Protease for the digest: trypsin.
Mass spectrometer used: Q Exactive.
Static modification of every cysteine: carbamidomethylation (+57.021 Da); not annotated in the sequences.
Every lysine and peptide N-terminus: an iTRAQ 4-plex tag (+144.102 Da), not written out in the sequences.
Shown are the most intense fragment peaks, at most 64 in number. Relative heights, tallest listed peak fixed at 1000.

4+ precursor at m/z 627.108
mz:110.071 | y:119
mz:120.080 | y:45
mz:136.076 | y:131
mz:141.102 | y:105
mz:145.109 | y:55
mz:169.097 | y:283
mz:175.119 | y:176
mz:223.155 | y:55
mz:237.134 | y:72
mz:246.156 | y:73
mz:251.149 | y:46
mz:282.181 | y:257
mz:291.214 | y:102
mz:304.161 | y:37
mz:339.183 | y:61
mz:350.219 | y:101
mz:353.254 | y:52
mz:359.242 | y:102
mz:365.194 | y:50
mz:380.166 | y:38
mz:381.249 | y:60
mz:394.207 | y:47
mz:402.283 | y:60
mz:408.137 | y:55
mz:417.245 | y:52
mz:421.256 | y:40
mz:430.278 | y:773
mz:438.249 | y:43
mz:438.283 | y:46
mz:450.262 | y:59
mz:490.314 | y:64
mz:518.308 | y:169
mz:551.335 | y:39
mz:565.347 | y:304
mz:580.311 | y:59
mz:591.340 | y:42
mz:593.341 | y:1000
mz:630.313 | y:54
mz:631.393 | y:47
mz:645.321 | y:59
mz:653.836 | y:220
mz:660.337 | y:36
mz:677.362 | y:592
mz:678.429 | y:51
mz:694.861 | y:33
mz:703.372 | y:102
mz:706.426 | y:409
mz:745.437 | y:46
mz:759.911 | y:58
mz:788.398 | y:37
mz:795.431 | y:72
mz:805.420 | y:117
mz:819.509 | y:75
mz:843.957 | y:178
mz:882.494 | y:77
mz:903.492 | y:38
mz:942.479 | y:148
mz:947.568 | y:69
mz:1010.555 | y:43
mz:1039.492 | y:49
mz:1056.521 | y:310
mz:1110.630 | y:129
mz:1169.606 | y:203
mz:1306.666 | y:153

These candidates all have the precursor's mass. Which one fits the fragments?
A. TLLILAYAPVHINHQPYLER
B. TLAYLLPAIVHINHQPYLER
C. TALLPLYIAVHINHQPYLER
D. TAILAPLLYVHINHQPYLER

Option: B; peptide: TLAYLLPAIVHINHQPYLER. b and y ions matched in the spectrum: 15 for A, 22 for B, 16 for C and 15 for D.

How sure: 99%
Assignments:
- 110.071: H immonium
- 136.076: Y immonium
- 141.102: int(PA-CO)
- 145.109: whole tag
- 169.097: int(PA)
- 175.119: y1
- 223.155: int(HI-CO)
- 237.134: int(VH)
- 246.156: b1
- 251.149: int(HI)
- 282.181: int(LPA)
- 304.161: y2
- 339.183: y5++
- 350.219: int(IVH)
- 359.242: b2
- 365.194: int(HIN)
- 380.166: int(NHQ)
- 381.249: int(PAIV)
- 394.207: y6-H2O++
- 402.283: a3
- 417.245: y3
- 421.256: int(AIVH)
- 430.278: b3
- 518.308: int(PAIVH)
- 565.347: a4
- 580.311: y4
- 593.341: b4
- 631.393: int(PAIVHI)
- 645.321: y10-NH3++
- 653.836: y10++
- 660.337: y5-NH3
- 677.362: y5
- 678.429: a5
- 694.861: y11-NH3++
- 703.372: y11++
- 706.426: b5
- 759.911: y12++
- 788.398: y6-NH3
- 795.431: y13++
- 805.420: y6
- 819.509: b6
- 843.957: y14++
- 942.479: y7
- 1039.492: y8-NH3
- 1056.521: y8
- 1169.606: y9
- 1306.666: y10